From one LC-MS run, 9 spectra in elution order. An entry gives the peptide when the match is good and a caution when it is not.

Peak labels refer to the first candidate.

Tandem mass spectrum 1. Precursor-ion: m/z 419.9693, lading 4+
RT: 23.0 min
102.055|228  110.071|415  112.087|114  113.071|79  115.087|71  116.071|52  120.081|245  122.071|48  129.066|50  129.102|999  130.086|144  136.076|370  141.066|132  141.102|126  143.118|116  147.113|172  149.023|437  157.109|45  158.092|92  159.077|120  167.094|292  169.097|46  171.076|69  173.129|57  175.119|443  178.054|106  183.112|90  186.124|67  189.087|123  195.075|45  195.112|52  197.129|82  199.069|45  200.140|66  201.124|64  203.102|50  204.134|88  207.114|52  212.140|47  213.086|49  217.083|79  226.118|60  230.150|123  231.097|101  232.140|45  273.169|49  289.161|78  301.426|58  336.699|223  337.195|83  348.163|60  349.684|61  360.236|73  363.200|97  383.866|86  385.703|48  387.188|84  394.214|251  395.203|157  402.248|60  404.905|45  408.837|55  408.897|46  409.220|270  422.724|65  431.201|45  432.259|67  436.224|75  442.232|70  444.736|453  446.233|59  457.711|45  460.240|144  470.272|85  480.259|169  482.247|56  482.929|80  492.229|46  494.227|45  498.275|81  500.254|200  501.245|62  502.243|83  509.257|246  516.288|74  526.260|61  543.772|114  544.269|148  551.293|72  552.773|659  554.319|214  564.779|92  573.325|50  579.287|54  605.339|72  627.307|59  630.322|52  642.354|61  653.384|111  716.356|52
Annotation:
y1 +R	175.119
y2 +N	289.161
y3 +I	402.248
y4 +N	516.288
y5++ +R	336.699
y6++ +N(deam)	394.214
y7++ +T	444.736
y8++ +E	509.257
y9++ +S	552.773
b2 +TK	230.150
b4 +TE	460.240
b5 +I	573.325
b7++ +SE	395.203
y1-H2O	157.109
y1-NH3	158.092
y4-H2O	498.275
y6-NH3++	385.703
y7-NH3++	436.224
y8-H2O++	500.254
y9-H2O++	543.772
b2-H2O	212.140
b4-H2O	442.232
immonium E	102.055
immonium R-NH3	112.087
y9-H2O++ iso1	544.269
Best candidate: TKTEISETN(deam)RNINR
Reliability: fairly confident
Matched intensity: 34% | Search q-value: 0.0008

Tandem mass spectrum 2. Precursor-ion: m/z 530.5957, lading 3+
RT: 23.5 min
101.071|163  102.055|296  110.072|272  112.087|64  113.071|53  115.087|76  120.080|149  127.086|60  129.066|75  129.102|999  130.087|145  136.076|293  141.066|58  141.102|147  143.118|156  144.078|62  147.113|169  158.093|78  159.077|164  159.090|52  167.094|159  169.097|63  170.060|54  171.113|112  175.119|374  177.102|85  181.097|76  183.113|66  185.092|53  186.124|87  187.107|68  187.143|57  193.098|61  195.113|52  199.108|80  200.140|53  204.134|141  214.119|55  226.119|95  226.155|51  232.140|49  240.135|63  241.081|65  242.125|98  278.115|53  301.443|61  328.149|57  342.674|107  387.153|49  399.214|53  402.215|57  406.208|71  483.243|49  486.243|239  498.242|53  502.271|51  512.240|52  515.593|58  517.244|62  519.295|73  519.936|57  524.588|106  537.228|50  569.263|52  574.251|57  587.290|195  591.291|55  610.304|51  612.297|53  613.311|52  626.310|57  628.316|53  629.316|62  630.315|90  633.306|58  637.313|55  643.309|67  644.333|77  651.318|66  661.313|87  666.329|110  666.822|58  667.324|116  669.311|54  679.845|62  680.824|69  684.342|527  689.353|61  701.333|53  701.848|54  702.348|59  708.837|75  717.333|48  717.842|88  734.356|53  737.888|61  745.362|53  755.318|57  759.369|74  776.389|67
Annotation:
y1 +R	175.119
y3 +SH	399.214
y4 +S	486.243
y5 +T	587.290
y6 +P	684.342
y6++	342.674
b3 +KNY	406.208
b4 +L	519.295
b6 +QE	776.389
y1-NH3	158.093
y6-H2O	666.329
y6-NH3	667.324
b2-NH3	226.119
b2-H2O++	113.071
b4-NH3	502.271
b6-NH3	759.369
p-NH3+++	524.588
internal EPT	328.149
internal QEE	387.153
immonium Q	101.071
immonium E	102.055
immonium H	110.072
immonium R-NH3	112.087
immonium Y	136.076
Best candidate: KNYLQEEPTSSHR via the M+1 peak
Reliability: confident
Matched intensity: 36% | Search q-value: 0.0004

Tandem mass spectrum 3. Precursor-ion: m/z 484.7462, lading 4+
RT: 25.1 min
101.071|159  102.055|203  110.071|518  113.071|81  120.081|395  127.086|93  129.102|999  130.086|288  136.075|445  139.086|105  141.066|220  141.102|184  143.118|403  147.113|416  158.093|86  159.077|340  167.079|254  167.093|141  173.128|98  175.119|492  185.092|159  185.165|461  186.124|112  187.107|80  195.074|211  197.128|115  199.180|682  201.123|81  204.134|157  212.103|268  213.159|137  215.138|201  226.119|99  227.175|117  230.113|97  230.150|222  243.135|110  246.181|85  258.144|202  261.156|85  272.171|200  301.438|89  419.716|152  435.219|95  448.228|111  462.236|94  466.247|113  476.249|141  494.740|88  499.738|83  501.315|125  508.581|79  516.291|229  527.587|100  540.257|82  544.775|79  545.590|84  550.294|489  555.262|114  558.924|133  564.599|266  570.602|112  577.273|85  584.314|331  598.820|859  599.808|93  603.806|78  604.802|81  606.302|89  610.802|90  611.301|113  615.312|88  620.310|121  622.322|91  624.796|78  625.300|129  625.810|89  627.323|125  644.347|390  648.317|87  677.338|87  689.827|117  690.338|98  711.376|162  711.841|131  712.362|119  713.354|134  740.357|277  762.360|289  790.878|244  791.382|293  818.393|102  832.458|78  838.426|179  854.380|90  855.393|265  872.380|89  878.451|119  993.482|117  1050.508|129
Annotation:
y1 +R	175.119
y4 +NNL	516.291
y5 +Q	644.347
y7 +GH	838.426
y7++	419.716
y9 +PD	1050.508
y10++ +R	603.806
y11++ +D(cam)	689.827
y12++ +T	740.357
y13++ +T	790.878
y13+++	527.587
y14++ +E	855.393
y14+++	570.602
b2 +LL	227.175
y1-NH3	158.093
y5-NH3	627.323
b7-NH3++	435.219
a2	199.180
immonium Q	101.071
immonium E	102.055
immonium H	110.071
y13++ iso1	791.382
Best candidate: LLETTD(cam)RPDGHQNNLR
Reliability: leaning

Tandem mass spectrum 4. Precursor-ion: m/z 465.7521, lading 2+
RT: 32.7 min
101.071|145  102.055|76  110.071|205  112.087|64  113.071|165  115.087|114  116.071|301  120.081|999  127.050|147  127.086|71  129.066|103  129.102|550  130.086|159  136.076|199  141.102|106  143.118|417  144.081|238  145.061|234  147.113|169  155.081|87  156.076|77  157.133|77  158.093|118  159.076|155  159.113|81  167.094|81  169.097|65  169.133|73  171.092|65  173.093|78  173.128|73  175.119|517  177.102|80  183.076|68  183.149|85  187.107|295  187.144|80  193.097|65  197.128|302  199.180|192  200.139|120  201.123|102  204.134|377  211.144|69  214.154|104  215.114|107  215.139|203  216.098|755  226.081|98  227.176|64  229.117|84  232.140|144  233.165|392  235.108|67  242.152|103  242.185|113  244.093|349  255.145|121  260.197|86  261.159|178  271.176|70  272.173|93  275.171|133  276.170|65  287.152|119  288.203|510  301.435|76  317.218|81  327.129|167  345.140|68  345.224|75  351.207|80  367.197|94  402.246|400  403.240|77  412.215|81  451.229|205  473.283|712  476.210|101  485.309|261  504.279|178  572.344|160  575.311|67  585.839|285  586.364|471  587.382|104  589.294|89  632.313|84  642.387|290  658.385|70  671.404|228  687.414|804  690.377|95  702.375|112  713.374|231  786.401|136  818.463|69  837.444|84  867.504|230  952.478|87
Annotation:
y1 +R	175.119
y2 +G	232.140
y3 +L	345.224
y4 +G	402.246
y5 +A	473.283
y6 +L	586.364
y7 +T	687.414
b2 +D(cam)A	244.093
b3 +T	345.140
y1-NH3	158.093
y2-NH3	215.114
b2-H2O	226.081
b3-H2O	327.129
a1	145.061
a2	216.098
internal LAG	242.152
immonium R-NH3	112.087
Best candidate: D(cam)ATLAGLGR
Reliability: doubtful
Could also be: (cam)-DATLAGLGR (doubtful)
Localization is not certain.

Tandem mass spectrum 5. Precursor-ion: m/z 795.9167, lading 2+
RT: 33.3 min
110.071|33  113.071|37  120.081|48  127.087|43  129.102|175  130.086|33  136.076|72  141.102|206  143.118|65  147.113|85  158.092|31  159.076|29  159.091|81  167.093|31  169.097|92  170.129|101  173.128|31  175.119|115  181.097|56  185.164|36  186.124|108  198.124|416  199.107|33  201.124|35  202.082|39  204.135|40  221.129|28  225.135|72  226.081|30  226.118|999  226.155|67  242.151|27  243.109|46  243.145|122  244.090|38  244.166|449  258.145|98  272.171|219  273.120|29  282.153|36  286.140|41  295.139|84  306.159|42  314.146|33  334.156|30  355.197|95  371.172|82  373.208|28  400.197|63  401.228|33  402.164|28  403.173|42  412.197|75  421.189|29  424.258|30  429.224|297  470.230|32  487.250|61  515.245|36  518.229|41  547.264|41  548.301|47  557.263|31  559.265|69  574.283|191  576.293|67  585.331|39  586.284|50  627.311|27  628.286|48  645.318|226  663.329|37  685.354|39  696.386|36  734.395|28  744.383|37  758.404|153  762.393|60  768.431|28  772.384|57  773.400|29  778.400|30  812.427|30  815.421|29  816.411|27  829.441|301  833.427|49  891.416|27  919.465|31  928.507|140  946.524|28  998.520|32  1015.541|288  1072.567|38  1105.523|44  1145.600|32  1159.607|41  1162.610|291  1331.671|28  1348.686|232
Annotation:
y1 +K	147.113
y2 +P	244.166
y3 +E	373.208
y4 +N	487.250
y5 +S	574.283
y6 +A	645.318
y7 +L	758.404
y8 +A	829.441
y9 +V	928.507
y10 +S	1015.541
y11 +F	1162.610
y12 +W	1348.686
b2 +(cam)-GK	243.145
b3 +W	429.224
b4 +F	576.293
b5 +S	663.329
b6 +V	762.393
b7 +A	833.427
y1-H2O	129.102
y1-NH3	130.086
y2-H2O	226.155
y3-H2O	355.197
y6-H2O	627.311
y10-NH3	998.520
y12-NH3	1331.671
b2-H2O	225.135
b2-NH3	226.118
b3-NH3	412.197
b4-NH3	559.265
b6-H2O	744.383
b7-H2O	815.421
b7-NH3	816.411
a3	401.228
a4	548.301
a6	734.395
internal AS	159.076
internal SN	202.082
internal NE-H2O	226.081
internal NE	244.090
internal SVA	258.145
internal ASN	273.120
internal WF-CO	306.159
internal WF	334.156
internal ASNE	402.164
internal WFS	421.189
immonium F	120.081
immonium W	159.091
Best candidate: (cam)-GKWFSVALASNEPK
Reliability: leaning
Could also be: GK(cam)WFSVALASNEPK (doubtful)
Localization is not certain.

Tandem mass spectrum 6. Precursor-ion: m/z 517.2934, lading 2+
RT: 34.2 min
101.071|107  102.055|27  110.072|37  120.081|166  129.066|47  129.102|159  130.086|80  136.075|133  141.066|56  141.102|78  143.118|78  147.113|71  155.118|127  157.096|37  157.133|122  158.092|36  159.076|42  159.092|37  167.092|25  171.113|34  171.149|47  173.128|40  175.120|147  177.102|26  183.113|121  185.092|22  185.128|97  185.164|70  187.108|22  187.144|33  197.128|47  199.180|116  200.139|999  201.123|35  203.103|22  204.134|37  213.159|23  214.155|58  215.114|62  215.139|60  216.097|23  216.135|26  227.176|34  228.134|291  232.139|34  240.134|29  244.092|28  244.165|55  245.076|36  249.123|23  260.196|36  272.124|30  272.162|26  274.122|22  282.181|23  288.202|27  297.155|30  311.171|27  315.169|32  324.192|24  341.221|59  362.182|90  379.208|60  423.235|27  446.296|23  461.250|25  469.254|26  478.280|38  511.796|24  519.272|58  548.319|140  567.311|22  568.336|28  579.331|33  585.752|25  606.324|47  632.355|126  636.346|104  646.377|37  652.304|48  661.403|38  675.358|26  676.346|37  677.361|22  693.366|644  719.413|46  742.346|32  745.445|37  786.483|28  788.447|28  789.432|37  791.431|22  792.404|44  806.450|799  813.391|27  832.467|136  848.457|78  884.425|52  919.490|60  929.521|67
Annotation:
y1 +K	147.113
y2 +L	260.196
y4 +SV	446.296
y5 +C(cam)	606.324
y6 +L	719.413
y7 +E	848.457
y8 +A	919.490
b2 +LA	185.128
y1-H2O	129.102
y1-NH3	130.086
y4-NH3++	215.139
a2	157.133
immonium E	102.055
Best candidate: LAELC(cam)SVLK via the M+1 peak
Reliability: fairly confident
Matched intensity: 12% | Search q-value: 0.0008

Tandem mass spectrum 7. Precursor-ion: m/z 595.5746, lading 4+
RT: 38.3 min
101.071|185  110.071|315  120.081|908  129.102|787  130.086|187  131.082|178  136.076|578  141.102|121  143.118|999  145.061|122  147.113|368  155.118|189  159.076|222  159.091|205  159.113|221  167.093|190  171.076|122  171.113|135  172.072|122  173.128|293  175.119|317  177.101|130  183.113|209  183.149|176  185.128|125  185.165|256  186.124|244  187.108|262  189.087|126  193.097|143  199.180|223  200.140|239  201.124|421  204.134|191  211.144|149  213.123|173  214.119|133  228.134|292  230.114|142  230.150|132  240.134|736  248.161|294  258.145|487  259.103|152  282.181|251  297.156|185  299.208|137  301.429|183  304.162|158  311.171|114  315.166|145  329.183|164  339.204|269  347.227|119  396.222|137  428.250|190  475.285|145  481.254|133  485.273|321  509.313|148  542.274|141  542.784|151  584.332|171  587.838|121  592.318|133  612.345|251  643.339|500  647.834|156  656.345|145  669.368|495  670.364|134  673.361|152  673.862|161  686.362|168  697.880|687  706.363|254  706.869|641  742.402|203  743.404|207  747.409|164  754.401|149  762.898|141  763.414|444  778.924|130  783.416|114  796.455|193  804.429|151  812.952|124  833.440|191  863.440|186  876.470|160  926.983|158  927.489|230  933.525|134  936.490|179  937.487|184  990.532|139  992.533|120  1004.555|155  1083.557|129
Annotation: no ion series assigned
Best candidate: unknown

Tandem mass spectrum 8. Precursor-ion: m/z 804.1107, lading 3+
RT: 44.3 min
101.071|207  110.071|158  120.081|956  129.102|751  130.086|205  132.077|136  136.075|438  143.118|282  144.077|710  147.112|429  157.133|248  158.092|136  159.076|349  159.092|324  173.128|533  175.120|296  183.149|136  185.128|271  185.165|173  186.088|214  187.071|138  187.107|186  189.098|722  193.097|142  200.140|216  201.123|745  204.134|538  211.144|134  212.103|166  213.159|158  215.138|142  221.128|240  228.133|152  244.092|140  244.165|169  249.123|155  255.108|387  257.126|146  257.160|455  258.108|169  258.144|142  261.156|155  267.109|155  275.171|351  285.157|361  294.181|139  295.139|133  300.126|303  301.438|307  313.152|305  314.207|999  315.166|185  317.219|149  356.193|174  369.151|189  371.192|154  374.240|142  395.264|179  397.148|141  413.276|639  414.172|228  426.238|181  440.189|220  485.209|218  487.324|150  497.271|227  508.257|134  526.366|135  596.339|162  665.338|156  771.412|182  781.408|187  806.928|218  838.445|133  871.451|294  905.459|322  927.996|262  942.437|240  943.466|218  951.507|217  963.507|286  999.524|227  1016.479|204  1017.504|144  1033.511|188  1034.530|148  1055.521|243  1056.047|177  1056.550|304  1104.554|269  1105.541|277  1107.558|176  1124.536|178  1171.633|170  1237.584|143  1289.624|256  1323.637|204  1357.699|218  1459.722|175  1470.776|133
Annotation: no ion series assigned
Best candidate: no confident match

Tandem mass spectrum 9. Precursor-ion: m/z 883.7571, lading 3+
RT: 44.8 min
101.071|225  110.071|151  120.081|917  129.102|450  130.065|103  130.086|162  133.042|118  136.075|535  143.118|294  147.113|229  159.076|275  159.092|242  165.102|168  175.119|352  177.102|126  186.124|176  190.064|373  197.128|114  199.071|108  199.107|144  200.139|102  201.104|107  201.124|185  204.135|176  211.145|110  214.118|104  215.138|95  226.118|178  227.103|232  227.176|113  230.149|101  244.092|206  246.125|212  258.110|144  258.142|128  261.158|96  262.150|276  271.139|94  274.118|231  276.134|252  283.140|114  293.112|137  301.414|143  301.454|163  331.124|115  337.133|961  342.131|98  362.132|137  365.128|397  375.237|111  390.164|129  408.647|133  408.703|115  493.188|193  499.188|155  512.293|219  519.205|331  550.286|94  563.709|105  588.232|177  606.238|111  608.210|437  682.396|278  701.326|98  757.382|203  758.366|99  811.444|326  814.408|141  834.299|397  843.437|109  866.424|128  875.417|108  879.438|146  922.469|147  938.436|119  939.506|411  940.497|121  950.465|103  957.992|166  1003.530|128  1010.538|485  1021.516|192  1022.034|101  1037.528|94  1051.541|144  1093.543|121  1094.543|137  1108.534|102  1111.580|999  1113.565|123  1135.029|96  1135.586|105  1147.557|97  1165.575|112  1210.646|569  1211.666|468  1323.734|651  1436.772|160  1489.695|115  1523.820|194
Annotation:
y1 +R	175.119
y2 +S	262.150
y3 +I	375.237
y4 +H	512.293
y6 +GL	682.396
y7 +E	811.444
y8 +Q	939.506
y9 +A	1010.538
y10 +T	1111.580
y11 +V	1210.646
y12 +L	1323.734
y18++	1021.516
b2 +(cam)-C(cam)F	365.128
b3 +Q	493.188
b4 +D	608.210
b6 +PE	834.299
y8-NH3	922.469
y10-NH3	1094.543
a1	190.064
a2	337.133
internal PE-CO	199.107
internal SI	201.124
internal PE	227.103
internal IL	227.176
internal QD	244.092
internal QE	258.110
internal FQ	276.134
internal EY	293.112
internal DPE	342.131
internal PEY	390.164
internal PEYE	519.205
internal PEYES	606.238
immonium Q	101.071
immonium H	110.071
immonium F	120.081
immonium C(cam)	133.042
immonium Y	136.075
Best candidate: (cam)-C(cam)FQDPEYESILVTAQEGLHISR
Reliability: leaning

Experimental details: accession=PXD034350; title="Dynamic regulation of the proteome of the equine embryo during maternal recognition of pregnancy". Sample source (organism): Equus caballus. Experimental condition: material: embryo (conceptus). enzyme=trypsin. Data were collected with HCD fragmentation on Q Exactive HF.